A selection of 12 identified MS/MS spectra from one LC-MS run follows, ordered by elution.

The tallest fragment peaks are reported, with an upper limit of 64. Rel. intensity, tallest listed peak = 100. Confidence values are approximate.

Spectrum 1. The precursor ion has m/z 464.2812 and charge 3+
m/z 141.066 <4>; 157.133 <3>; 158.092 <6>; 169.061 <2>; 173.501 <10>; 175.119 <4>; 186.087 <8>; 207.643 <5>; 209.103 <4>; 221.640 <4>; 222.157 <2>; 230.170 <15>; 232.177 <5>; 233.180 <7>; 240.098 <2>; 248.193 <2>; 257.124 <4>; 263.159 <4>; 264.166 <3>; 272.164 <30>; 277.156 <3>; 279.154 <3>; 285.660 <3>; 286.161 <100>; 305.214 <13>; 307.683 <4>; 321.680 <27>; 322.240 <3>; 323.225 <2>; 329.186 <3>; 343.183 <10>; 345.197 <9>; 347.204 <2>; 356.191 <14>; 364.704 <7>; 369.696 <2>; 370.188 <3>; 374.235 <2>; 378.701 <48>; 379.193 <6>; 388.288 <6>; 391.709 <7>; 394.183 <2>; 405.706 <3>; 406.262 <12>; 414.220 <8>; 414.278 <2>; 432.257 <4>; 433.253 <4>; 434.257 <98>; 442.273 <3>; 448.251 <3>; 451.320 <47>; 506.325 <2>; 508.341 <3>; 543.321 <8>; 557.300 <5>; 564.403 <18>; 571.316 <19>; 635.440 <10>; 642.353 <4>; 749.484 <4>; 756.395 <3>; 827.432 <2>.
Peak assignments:
| m/z | ion |
|---|---|
| 451.320 | y1+ |
| 564.403 | y2+ |
| 635.440 | y3+ |
| 749.484 | y4+ |
| 434.257 | b1+ |
| 571.316 | b2+ |
| 286.161 | b2++ |
| 642.353 | b3+ |
| 321.680 | b3++ |
| 756.395 | b4+ |
| 378.701 | b4++ |
| 827.432 | b5+ |
| 414.220 | b5++ |
| 277.156 | b2-H2O++ |
| 369.696 | b4-H2O++ |
| 370.188 | b4-NH3++ |
| 405.706 | b5-NH3++ |
| 406.262 | a1+ |
| 543.321 | a2+ |
| 158.092 | internal AN-CO |
| 186.087 | internal AN |
| 209.103 | internal HA |
| 257.124 | internal ANA |
| 394.183 | internal HANA |
| 305.214 | cleaved tag |
Top hit: [TMTpro]-EHANALK[TMTpro] 99%
Elemental formula: C49[13C]14H105N13[15N]4O17
Precursor error: -0.6 ppm
Matched intensity: 69%
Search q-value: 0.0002
Observed mass: 1389.822 Da

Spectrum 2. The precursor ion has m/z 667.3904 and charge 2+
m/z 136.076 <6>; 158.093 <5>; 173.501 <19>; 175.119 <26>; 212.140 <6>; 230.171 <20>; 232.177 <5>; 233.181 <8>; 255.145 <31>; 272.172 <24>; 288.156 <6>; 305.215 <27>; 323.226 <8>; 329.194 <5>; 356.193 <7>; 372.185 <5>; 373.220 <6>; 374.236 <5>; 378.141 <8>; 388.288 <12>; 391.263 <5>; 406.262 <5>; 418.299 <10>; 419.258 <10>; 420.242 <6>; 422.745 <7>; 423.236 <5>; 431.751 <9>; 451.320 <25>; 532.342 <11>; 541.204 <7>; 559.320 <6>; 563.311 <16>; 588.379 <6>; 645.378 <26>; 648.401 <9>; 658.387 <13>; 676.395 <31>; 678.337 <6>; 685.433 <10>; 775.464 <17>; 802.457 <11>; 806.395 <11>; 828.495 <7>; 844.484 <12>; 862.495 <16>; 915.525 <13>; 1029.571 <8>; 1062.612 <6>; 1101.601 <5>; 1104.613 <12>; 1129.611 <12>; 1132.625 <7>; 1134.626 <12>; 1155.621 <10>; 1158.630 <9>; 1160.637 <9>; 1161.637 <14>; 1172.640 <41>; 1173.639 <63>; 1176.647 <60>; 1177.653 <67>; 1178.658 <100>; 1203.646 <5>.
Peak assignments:
| m/z | ion |
|---|---|
| 175.119 | y1+ |
| 272.172 | y2+ |
| 373.220 | y3+ |
| 559.320 | y5+ |
| 658.387 | y6+ |
| 828.495 | y8+ |
| 915.525 | y9+ |
| 419.258 | b1+ |
| 563.311 | b3+ |
| 676.395 | b4+ |
| 775.464 | b5+ |
| 862.495 | b6+ |
| 1062.612 | b8+ |
| 158.093 | y1-NH3+ |
| 255.145 | y2-NH3+ |
| 356.193 | y3-NH3+ |
| 844.484 | b6-H2O+ |
| 391.263 | a1+ |
| 648.401 | a4+ |
| 288.156 | internal SVT |
| 305.215 | cleaved tag |
Top hit: [TMTpro]-NSGLVSVTPR 99%
Elemental formula: C51[13C]7H101N15[15N]2O18
Precursor error: -1.8 ppm
Matched intensity: 30%
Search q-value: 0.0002
Observed mass: 1332.766 Da

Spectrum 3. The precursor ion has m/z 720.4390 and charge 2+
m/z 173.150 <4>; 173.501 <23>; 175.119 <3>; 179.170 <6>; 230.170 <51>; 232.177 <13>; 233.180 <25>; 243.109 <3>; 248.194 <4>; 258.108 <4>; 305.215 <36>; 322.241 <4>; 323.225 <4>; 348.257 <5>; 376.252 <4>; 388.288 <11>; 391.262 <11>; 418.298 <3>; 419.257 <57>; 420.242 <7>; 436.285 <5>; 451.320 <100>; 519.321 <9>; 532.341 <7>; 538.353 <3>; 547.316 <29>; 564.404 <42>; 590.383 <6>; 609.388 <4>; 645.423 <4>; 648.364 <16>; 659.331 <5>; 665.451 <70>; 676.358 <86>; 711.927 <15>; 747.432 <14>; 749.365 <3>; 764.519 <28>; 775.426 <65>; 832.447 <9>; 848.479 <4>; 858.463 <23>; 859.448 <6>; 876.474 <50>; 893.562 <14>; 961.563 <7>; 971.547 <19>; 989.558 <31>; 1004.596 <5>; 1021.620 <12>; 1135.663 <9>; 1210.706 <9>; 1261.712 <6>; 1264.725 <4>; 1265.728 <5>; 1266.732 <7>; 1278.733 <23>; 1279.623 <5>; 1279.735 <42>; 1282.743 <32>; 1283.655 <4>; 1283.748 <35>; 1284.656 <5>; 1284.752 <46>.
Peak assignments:
| m/z | ion |
|---|---|
| 451.320 | y1+ |
| 564.404 | y2+ |
| 665.451 | y3+ |
| 764.519 | y4+ |
| 893.562 | y5+ |
| 1021.620 | y6+ |
| 419.257 | b1+ |
| 547.316 | b2+ |
| 676.358 | b3+ |
| 775.426 | b4+ |
| 876.474 | b5+ |
| 989.558 | b6+ |
| 1004.596 | y6-NH3+ |
| 659.331 | b3-NH3+ |
| 858.463 | b5-H2O+ |
| 859.448 | b5-NH3+ |
| 971.547 | b6-H2O+ |
| 391.262 | a1+ |
| 519.321 | a2+ |
| 648.364 | a3+ |
| 747.432 | a4+ |
| 848.479 | a5+ |
| 961.563 | a6+ |
| 711.927 | prec-NH3++ |
| 258.108 | internal QE |
| 305.215 | cleaved tag |
Top hit: [TMTpro]-NQEVTIK[TMTpro] 99%
Elemental formula: C51[13C]14H112N12[15N]4O19
Precursor error: -0.4 ppm
Matched intensity: 63%
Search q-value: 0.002
Observed mass: 1438.863 Da

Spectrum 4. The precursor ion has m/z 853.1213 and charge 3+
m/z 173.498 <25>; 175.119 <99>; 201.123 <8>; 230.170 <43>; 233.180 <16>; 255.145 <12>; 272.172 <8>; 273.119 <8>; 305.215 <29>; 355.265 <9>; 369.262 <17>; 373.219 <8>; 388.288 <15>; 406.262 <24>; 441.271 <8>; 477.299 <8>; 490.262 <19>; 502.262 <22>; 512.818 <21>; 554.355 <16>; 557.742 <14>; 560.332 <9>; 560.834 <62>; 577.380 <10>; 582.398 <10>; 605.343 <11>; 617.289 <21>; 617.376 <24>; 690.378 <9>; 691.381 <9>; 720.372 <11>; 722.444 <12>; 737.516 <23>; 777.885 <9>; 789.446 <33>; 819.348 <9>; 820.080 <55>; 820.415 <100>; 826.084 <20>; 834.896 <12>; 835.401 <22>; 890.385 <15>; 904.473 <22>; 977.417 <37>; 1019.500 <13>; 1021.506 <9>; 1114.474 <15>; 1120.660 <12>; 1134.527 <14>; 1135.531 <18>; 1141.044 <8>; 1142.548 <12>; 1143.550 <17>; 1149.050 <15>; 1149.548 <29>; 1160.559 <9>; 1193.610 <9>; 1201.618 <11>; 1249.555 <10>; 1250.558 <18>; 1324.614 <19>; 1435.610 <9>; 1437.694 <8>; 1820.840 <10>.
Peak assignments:
| m/z | ion |
|---|---|
| 175.119 | y1+ |
| 272.172 | y2+ |
| 373.219 | y3+ |
| 502.262 | y4+ |
| 617.289 | y5+ |
| 819.348 | y7+ |
| 890.385 | y8+ |
| 977.417 | y9+ |
| 1114.474 | y10+ |
| 557.742 | y10++ |
| 1324.614 | y12+ |
| 1437.694 | y13+ |
| 1820.840 | y18+ |
| 737.516 | b1+ |
| 369.262 | b1++ |
| 1120.660 | b6+ |
| 560.834 | b6++ |
| 617.376 | b7++ |
| 722.444 | b9++ |
| 255.145 | y2-NH3+ |
| 305.215 | cleaved tag |
Top hit: [TMTpro]-K[TMTpro]PGGGDLPLHSASDDETPR 99%
Elemental formula: C97[13C]14H179N27[15N]4O37
Precursor error: -0.3 ppm
Matched intensity: 38%
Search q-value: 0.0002
Observed mass: 2556.342 Da

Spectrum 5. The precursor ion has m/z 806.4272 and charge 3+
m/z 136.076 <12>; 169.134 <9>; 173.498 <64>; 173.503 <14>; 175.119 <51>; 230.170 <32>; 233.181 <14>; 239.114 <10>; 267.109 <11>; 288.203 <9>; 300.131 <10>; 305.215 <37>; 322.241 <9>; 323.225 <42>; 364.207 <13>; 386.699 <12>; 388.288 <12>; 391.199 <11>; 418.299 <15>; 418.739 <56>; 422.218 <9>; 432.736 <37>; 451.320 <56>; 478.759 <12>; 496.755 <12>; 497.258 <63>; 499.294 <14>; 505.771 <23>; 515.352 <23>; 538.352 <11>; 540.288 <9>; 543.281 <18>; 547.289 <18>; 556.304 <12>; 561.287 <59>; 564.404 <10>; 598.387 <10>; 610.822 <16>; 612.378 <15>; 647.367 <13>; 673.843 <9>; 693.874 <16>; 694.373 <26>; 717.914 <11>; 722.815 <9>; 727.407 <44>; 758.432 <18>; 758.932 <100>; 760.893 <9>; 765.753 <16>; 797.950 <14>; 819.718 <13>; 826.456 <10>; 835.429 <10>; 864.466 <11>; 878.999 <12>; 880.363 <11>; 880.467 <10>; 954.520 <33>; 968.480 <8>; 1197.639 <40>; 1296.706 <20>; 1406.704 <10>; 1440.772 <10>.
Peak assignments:
| m/z | ion |
|---|---|
| 175.119 | y1+ |
| 556.304 | y4+ |
| 954.520 | y8+ |
| 1197.639 | y11+ |
| 1296.706 | y12+ |
| 499.294 | b2+ |
| 612.378 | b3+ |
| 727.407 | b4+ |
| 364.207 | b4++ |
| 864.466 | b5+ |
| 432.736 | b5++ |
| 497.258 | b6++ |
| 561.287 | b7++ |
| 610.822 | b8++ |
| 760.893 | b12++ |
| 880.467 | y7-NH3+ |
| 673.843 | b10-H2O++ |
| 305.215 | cleaved tag |
Top hit: [TMTpro]-GHLDHEQVGSVGLVEMLHR 99%
Elemental formula: C98[13C]7H170N30[15N]2O31S
Precursor error: -0.3 ppm
Matched intensity: 36%
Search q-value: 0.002
Source protein: WD repeat domain phosphoinositide-interacting protein 4 (Wdr45, Q5U2Y0)
Observed mass: 2416.260 Da

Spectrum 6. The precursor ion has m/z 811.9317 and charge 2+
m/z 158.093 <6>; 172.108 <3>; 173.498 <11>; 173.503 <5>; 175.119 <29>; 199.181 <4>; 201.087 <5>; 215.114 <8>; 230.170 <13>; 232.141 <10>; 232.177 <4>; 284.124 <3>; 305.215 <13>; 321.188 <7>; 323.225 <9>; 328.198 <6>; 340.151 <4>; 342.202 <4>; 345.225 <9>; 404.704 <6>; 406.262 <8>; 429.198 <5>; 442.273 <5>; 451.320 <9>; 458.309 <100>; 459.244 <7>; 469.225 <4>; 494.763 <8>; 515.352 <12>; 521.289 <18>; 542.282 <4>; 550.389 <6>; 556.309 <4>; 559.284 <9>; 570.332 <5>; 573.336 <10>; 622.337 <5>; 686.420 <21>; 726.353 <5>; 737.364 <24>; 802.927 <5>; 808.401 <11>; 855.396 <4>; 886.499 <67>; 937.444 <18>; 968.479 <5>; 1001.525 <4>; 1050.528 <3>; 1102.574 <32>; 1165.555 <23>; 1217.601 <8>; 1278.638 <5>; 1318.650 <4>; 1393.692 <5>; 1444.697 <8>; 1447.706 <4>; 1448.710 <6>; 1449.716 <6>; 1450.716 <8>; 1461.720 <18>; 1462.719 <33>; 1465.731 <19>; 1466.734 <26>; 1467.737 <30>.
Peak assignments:
| m/z | ion |
|---|---|
| 175.119 | y1+ |
| 232.141 | y2+ |
| 345.225 | y3+ |
| 458.309 | y4+ |
| 573.336 | y5+ |
| 686.420 | y6+ |
| 886.499 | y8+ |
| 1001.525 | y9+ |
| 1102.574 | y10+ |
| 1217.601 | y11+ |
| 406.262 | b1+ |
| 521.289 | b2+ |
| 622.337 | b3+ |
| 737.364 | b4+ |
| 808.401 | b5+ |
| 937.444 | b6+ |
| 1050.528 | b7+ |
| 1165.555 | b8+ |
| 1278.638 | b9+ |
| 158.093 | y1-NH3+ |
| 215.114 | y2-NH3+ |
| 328.198 | y3-NH3+ |
| 556.309 | y5-NH3+ |
| 802.927 | prec-H2O++ |
| 201.087 | internal AE |
| 342.202 | internal LDL |
| 429.198 | internal DAEL |
| 305.215 | cleaved tag |
Top hit: [TMTpro]-TDTDAELDLIGR 99%
Elemental formula: C62[13C]7H116N16[15N]2O26
Precursor error: +0.3 ppm
Matched intensity: 59%
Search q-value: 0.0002
Source protein: C-1-tetrahydrofolate synthase, cytoplasmic (Mthfd1, A0A8I5ZJK8)
Observed mass: 1621.849 Da

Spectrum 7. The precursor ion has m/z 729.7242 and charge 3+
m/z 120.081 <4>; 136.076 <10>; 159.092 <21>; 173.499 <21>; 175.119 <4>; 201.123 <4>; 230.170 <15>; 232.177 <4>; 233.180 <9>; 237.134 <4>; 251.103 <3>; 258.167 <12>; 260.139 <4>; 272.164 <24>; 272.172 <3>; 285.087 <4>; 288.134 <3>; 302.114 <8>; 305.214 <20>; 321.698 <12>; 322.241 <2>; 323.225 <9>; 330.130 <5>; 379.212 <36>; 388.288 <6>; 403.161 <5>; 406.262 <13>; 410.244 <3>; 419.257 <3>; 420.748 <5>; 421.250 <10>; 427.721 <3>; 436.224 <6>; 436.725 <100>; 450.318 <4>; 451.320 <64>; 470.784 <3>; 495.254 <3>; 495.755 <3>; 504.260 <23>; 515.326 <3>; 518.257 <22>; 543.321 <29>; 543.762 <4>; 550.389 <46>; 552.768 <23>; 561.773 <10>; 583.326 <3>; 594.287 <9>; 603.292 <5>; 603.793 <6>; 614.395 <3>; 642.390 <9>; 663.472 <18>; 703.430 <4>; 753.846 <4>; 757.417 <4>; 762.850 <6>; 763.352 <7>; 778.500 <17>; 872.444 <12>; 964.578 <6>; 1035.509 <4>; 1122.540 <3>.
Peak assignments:
| m/z | ion |
|---|---|
| 451.320 | y1+ |
| 550.389 | y2+ |
| 663.472 | y3+ |
| 778.500 | y4+ |
| 964.578 | y5+ |
| 406.262 | b1+ |
| 543.321 | b2+ |
| 272.164 | b2++ |
| 642.390 | b3+ |
| 321.698 | b3++ |
| 757.417 | b4+ |
| 379.212 | b4++ |
| 872.444 | b5+ |
| 436.725 | b5++ |
| 1035.509 | b6+ |
| 518.257 | b6++ |
| 1122.540 | b7+ |
| 561.773 | b7++ |
| 762.850 | b10++ |
| 427.721 | b5-H2O++ |
| 552.768 | b7-H2O++ |
| 603.292 | b8-H2O++ |
| 753.846 | b10-H2O++ |
| 515.326 | a2+ |
| 614.395 | a3+ |
| 237.134 | internal HV |
| 251.103 | internal YS |
| 260.139 | internal TW-CO |
| 288.134 | internal TW |
| 302.114 | internal WD |
| 330.130 | internal VDD |
| 403.161 | internal TWD |
| 136.076 | immonium Y |
| 159.092 | immonium W |
| 305.214 | cleaved tag |
| 603.793 | b8-H2O++ isotope |
| 763.352 | b10++ isotope |
Top hit: [TMTpro]-THVDDYSTWDIVK[TMTpro] 99%
Elemental formula: C87[13C]14H153N19[15N]4O30
Precursor error: +0.1 ppm
Matched intensity: 76%
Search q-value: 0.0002
Source protein: Palmitoyltransferase ZDHHC17 (Zdhhc17, E9PTT0)
Observed mass: 2186.151 Da

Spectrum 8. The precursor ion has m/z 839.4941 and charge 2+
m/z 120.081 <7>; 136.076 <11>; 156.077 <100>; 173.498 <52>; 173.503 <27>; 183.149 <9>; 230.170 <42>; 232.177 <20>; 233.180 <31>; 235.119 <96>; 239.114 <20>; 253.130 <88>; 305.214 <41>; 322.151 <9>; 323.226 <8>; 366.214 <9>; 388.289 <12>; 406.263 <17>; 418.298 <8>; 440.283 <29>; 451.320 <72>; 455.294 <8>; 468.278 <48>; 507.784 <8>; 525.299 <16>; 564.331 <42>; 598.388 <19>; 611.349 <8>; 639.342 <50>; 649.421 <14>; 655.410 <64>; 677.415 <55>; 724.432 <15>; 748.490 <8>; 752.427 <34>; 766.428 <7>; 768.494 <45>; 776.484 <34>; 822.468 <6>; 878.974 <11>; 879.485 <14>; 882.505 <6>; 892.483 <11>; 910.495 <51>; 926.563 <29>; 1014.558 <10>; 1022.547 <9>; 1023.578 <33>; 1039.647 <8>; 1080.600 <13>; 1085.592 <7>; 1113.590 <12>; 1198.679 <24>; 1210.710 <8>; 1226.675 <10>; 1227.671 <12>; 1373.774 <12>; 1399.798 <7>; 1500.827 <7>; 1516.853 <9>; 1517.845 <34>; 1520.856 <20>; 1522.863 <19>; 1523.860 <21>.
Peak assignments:
| m/z | ion |
|---|---|
| 451.320 | y1+ |
| 598.388 | y2+ |
| 655.410 | y3+ |
| 768.494 | y4+ |
| 926.563 | y6+ |
| 1039.647 | y7+ |
| 1210.710 | y9+ |
| 468.278 | b1+ |
| 525.299 | b2+ |
| 639.342 | b3+ |
| 752.427 | b4+ |
| 910.495 | b6+ |
| 1023.578 | b7+ |
| 1080.600 | b8+ |
| 1227.671 | b9+ |
| 892.483 | b6-H2O+ |
| 440.283 | a1+ |
| 611.349 | a3+ |
| 724.432 | a4+ |
| 882.505 | a6+ |
| 120.081 | immonium F |
| 136.076 | immonium Y |
| 305.214 | cleaved tag |
Top hit: [TMTpro]-YGNLSALGFK[TMTpro] 99%
Elemental formula: C66[13C]14H126N14[15N]4O20
Precursor error: -0.6 ppm
Matched intensity: 40%
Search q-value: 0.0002
Source protein: Long-chain-fatty-acid--CoA ligase ACSBG1 (Acsbg1, Q924N5)
Observed mass: 1676.974 Da

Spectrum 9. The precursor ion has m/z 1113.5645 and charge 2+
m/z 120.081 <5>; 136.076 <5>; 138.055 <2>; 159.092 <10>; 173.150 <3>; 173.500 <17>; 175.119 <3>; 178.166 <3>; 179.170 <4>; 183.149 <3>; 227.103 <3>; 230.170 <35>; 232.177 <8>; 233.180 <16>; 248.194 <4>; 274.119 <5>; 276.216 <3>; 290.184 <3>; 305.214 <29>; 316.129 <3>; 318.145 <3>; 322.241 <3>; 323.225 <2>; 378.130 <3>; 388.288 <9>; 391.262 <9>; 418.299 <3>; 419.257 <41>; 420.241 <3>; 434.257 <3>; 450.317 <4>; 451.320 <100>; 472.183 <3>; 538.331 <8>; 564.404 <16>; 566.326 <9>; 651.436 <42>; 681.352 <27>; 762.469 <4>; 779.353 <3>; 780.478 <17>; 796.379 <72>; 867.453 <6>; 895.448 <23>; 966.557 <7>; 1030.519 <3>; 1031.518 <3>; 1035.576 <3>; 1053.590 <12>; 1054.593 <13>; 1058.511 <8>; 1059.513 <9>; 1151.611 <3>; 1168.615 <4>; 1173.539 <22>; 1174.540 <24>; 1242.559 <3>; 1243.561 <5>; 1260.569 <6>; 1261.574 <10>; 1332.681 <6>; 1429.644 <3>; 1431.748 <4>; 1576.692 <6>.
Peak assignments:
| m/z | ion |
|---|---|
| 451.320 | y1+ |
| 564.404 | y2+ |
| 651.436 | y3+ |
| 780.478 | y4+ |
| 966.557 | y5+ |
| 1053.590 | y6+ |
| 1168.615 | y7+ |
| 419.257 | b1+ |
| 566.326 | b2+ |
| 681.352 | b3+ |
| 796.379 | b4+ |
| 895.448 | b5+ |
| 1058.511 | b6+ |
| 1173.539 | b7+ |
| 1260.569 | b8+ |
| 762.469 | y4-H2O+ |
| 1035.576 | y6-H2O+ |
| 779.353 | b4-NH3+ |
| 1242.559 | b8-H2O+ |
| 391.262 | a1+ |
| 538.331 | a2+ |
| 867.453 | a5+ |
| 1030.519 | a6+ |
| 274.119 | internal SW |
| 316.129 | internal WE |
| 378.130 | internal FDD |
| 120.081 | immonium F |
| 136.076 | immonium Y |
| 159.092 | immonium W |
| 305.214 | cleaved tag |
| 1031.518 | a6+ isotope |
| 1054.593 | y6+ isotope |
| 1059.513 | b6+ isotope |
| 1174.540 | b7+ isotope |
Top hit: [TMTpro]-NFDDVYDSWESIK[TMTpro] 99%
Elemental formula: C89[13C]14H150N18[15N]4O32
Precursor error: +0.3 ppm
Matched intensity: 76%
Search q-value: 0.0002
Source protein: Alpha-galactosidase (Gla, A0ABK0LNX9)
Observed mass: 2225.114 Da

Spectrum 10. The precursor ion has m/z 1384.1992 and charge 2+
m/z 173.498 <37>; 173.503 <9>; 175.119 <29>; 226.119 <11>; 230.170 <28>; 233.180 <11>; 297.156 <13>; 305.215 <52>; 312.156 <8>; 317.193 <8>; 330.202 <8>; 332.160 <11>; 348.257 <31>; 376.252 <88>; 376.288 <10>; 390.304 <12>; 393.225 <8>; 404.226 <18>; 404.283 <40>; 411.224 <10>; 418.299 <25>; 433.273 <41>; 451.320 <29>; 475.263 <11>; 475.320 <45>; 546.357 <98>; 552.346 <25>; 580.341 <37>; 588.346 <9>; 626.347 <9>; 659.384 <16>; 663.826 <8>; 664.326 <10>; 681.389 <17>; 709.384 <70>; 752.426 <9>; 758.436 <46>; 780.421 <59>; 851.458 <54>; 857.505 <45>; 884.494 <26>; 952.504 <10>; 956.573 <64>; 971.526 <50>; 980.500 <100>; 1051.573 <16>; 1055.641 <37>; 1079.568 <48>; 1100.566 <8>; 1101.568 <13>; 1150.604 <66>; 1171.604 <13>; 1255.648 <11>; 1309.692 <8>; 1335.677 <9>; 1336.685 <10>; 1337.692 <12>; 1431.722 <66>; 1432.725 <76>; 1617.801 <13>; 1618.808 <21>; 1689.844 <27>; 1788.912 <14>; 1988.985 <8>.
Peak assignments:
| m/z | ion |
|---|---|
| 175.119 | y1+ |
| 317.193 | y3+ |
| 404.226 | y4+ |
| 475.263 | y5+ |
| 588.346 | y6+ |
| 659.384 | y7+ |
| 884.494 | y9+ |
| 971.526 | y10+ |
| 1100.566 | y11+ |
| 1171.604 | y12+ |
| 1431.722 | y14+ |
| 1617.801 | y15+ |
| 376.252 | b1+ |
| 433.273 | b2+ |
| 580.341 | b3+ |
| 709.384 | b4+ |
| 780.421 | b5+ |
| 851.458 | b6+ |
| 980.500 | b7+ |
| 1079.568 | b8+ |
| 1150.604 | b9+ |
| 1336.685 | b10+ |
| 348.257 | a1+ |
| 552.346 | a3+ |
| 681.389 | a4+ |
| 752.426 | a5+ |
| 952.504 | a7+ |
| 1051.573 | a8+ |
| 226.119 | internal PQ |
| 297.156 | internal PQA |
| 332.160 | internal PYA |
| 305.215 | cleaved tag |
| 1337.692 | b10+ isotope |
| 1432.725 | y14+ isotope |
| 1618.808 | y15+ isotope |
Top hit: [TMTpro]-AGFEAAEVAWPYAESPQALASAAR 99%
Elemental formula: C119[13C]7H188N30[15N]2O38
Precursor error: -3.6 ppm
Matched intensity: 62%
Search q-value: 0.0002
Source protein: Putative hydroxypyruvate isomerase (Hyi, F1LZJ4)
Observed mass: 2766.384 Da

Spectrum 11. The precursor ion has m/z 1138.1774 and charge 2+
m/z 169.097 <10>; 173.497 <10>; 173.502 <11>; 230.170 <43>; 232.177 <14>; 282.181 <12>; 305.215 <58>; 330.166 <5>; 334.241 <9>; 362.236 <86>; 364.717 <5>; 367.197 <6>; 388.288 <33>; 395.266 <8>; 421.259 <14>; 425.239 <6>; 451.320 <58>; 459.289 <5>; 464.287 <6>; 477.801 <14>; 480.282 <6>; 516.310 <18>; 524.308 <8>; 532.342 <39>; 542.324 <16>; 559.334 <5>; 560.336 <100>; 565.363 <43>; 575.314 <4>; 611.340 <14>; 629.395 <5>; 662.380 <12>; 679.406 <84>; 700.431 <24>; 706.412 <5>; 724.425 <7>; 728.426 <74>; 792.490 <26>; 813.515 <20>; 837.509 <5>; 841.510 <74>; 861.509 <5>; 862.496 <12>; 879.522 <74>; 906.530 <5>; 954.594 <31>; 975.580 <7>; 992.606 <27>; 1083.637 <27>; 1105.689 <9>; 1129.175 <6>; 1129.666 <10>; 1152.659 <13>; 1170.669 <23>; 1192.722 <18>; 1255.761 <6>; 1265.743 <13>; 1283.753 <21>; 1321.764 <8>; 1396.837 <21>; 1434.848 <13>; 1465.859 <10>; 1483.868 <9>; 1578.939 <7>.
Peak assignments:
| m/z | ion |
|---|---|
| 451.320 | y1+ |
| 565.363 | y2+ |
| 679.406 | y3+ |
| 792.490 | y4+ |
| 879.522 | y5+ |
| 992.606 | y6+ |
| 1105.689 | y7+ |
| 1192.722 | y8+ |
| 1321.764 | y9+ |
| 1434.848 | y10+ |
| 362.236 | b1+ |
| 459.289 | b2+ |
| 560.336 | b3+ |
| 728.426 | b5+ |
| 841.510 | b6+ |
| 954.594 | b7+ |
| 1083.637 | b8+ |
| 1170.669 | b9+ |
| 1283.753 | b10+ |
| 1396.837 | b11+ |
| 1483.868 | b12+ |
| 662.380 | y3-NH3+ |
| 861.509 | y5-H2O+ |
| 862.496 | y5-NH3+ |
| 975.580 | y6-NH3+ |
| 542.324 | b3-H2O+ |
| 1152.659 | b9-H2O+ |
| 1265.743 | b10-H2O+ |
| 1465.859 | b12-H2O+ |
| 1578.939 | b13-H2O+ |
| 334.241 | a1+ |
| 532.342 | a3+ |
| 700.431 | a5+ |
| 813.515 | a6+ |
| 1255.761 | a10+ |
| 1129.175 | prec-H2O++ |
| 1129.666 | prec-NH3++ |
| 169.097 | internal PA |
| 282.181 | internal PAI |
| 330.166 | internal LES |
| 367.197 | internal PTPA |
| 395.266 | internal PAIL |
| 480.282 | internal PTPAI |
| 524.308 | internal PAILE |
| 611.340 | internal PAILES |
| 305.215 | cleaved tag |
Top hit: [TMTpro]-GPTPAILESLISINNK[TMTpro] 99%
Elemental formula: C90[13C]14H177N21[15N]4O30
Precursor error: -1.8 ppm
Matched intensity: 85%
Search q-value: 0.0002
Source protein: Serine/threonine-protein kinase mTOR (Mtor, P42346)
Observed mass: 2274.340 Da

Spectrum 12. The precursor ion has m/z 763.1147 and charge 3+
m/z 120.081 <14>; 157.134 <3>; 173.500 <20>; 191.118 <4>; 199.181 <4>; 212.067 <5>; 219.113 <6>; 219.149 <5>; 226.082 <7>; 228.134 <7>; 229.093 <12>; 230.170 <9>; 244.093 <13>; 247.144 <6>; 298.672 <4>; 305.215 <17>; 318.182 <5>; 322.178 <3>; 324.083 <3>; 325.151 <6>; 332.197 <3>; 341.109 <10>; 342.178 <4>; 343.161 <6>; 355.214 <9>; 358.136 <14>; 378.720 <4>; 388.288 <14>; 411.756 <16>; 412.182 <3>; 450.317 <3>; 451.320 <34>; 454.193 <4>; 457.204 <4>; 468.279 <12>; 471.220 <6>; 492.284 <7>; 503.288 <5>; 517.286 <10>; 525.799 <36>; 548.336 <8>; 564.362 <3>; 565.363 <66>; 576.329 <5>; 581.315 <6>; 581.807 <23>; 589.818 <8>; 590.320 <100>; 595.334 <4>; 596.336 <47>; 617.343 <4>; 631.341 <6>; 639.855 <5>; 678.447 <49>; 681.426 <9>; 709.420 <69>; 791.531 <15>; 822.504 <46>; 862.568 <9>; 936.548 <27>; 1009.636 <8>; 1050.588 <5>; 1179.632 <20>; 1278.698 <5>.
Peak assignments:
| m/z | ion |
|---|---|
| 451.320 | y1+ |
| 565.363 | y2+ |
| 678.447 | y3+ |
| 791.531 | y4+ |
| 862.568 | y5+ |
| 1009.636 | y6+ |
| 468.279 | b1+ |
| 596.336 | b2+ |
| 709.420 | b3+ |
| 822.504 | b4+ |
| 936.548 | b5+ |
| 1050.588 | b6+ |
| 1179.632 | b7+ |
| 1278.698 | b8+ |
| 548.336 | y2-NH3+ |
| 681.426 | a3+ |
| 191.118 | internal FA-CO |
| 219.113 | internal FA |
| 219.149 | internal VF-CO |
| 226.082 | internal NE-H2O |
| 228.134 | internal LN |
| 229.093 | internal NN |
| 244.093 | internal NE |
| 247.144 | internal VF |
| 318.182 | internal VFA |
| 325.151 | internal NEV-H2O |
| 332.197 | internal FAI |
| 342.178 | internal LNN |
| 343.161 | internal NEV |
| 358.136 | internal NNE |
| 457.204 | internal NNEV |
| 471.220 | internal LNNE |
| 120.081 | immonium F |
| 305.215 | cleaved tag |
Top hit: [TMTpro]-YQILNNEVFAILNK[TMTpro] 99%
Elemental formula: C94[13C]14H173N21[15N]4O28
Precursor error: -0.4 ppm
Matched intensity: 63%
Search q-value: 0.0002
Source protein: Cytoplasmic FMR1-interacting protein (Cyfip2, A0A0G2JT63)
Observed mass: 2286.322 Da

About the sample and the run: Species of origin: Rattus norvegicus. Sample details: material: whole brain. Proteolysis: trypsin. These are HCD spectra acquired on Orbitrap Fusion.